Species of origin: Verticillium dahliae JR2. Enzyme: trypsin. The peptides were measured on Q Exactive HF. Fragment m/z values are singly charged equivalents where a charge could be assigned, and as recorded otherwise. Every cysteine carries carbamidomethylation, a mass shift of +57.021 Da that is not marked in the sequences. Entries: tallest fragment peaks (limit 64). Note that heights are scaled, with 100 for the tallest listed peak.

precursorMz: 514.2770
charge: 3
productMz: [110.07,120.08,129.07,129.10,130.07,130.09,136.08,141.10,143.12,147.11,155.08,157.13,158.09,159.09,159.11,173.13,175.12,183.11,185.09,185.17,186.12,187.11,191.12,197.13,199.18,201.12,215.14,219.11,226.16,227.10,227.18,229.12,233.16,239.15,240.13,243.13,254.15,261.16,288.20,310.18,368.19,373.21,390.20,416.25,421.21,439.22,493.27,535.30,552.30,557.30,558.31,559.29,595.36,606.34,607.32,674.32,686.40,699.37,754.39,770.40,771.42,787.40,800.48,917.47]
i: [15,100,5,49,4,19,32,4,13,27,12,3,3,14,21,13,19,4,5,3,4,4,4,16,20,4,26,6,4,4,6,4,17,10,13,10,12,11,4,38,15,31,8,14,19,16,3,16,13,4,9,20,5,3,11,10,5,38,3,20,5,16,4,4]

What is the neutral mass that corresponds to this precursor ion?
1539.809 Da. Working: subtract the proton mass 1.00728 from the m/z, then multiply by 3.

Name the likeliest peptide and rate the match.
QKPGVNFAFIEYK (99%)

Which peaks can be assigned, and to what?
[(120.08, "b2-H2O(2+)"), (129.10, "y1-H2O"), (130.09, "y1-NH3"), (136.08, "Imm-Y"), (147.11, "y1"), (155.08, "internal PG"), (191.12, "internal FA-CO"), (215.14, "internal IE-CO"), (219.11, "internal FA"), (226.16, "internal KP"), (233.16, "internal FI-CO"), (239.15, "b2-H2O"), (240.13, "b2-NH3"), (243.13, "internal IE"), (254.15, "internal PGV"), (261.16, "internal FI"), (310.18, "y2"), (368.19, "internal PGVN"), (421.21, "y3-H2O"), (439.22, "y3"), (493.27, "b5-NH3"), (552.30, "y4"), (606.34, "b6-H2O"), (607.32, "b6-NH3"), (699.37, "y5"), (754.39, "b7-NH3"), (770.40, "y6"), (771.42, "b7"), (917.47, "y7")]

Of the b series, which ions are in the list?
b7.

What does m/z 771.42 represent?
Ion: b7. m/z: 771.42. Corresponds to the first 7 residues (QKPGVNF), charge 1+.

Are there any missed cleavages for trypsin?
It has none.

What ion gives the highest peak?
m/z: 120.08 | Ion: b2-H2O(2+) | Description: the first 2 residues (QK), charge 2+ after loss of water